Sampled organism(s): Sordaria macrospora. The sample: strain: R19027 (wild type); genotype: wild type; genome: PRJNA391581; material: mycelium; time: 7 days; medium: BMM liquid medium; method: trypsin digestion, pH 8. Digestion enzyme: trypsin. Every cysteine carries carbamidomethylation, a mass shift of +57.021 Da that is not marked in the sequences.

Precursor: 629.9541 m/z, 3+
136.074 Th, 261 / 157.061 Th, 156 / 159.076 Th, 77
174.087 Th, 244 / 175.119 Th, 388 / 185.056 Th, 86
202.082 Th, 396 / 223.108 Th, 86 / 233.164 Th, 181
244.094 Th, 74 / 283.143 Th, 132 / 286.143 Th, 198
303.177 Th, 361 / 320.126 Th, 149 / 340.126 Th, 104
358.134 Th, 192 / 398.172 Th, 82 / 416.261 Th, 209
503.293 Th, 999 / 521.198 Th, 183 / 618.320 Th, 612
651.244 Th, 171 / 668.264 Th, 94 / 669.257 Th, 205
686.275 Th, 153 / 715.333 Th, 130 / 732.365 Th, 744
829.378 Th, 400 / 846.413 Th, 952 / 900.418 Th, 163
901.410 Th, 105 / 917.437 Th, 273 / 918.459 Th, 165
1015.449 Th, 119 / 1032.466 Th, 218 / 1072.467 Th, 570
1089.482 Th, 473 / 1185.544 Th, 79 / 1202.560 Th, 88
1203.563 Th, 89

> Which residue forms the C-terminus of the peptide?
That is arginine (R).

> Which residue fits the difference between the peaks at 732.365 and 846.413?
The two peaks differ by 114.048; this matches asparagine (N), residue mass 114.043.

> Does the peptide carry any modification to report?
No, there is none to report.

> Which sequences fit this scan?
NSSSYFLGDANNDSLQR
Estimated confidence: 99%

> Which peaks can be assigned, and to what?
175.12 = y1; 303.18 = y2; 416.26 = y3; 503.29 = y4; 618.32 = y5; 732.37 = y6; 846.41 = y7; 917.44 = y8; 1032.47 = y9; 1089.48 = y10; 1202.56 = y11; 202.08 = b2; 686.28 = b6; 715.33 = y6-NH3; 829.38 = y7-NH3; 900.42 = y8-NH3; 1015.45 = y9-NH3; 1072.47 = y10-NH3; 1185.54 = y11-NH3; 185.06 = b2-NH3; 358.13 = b4-H2O; 521.20 = b5-H2O; 668.26 = b6-H2O; 669.26 = b6-NH3; 174.09 = a2; 244.09 = internal-GDA; 398.17 = internal-SYF; 136.07 = immonium Y; 1203.56 = y11 M+1

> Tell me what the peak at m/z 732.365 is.
The ion y6 gives the peak at m/z 732.365; it corresponds to the last 6 residues (NDSLQR), charge 1+.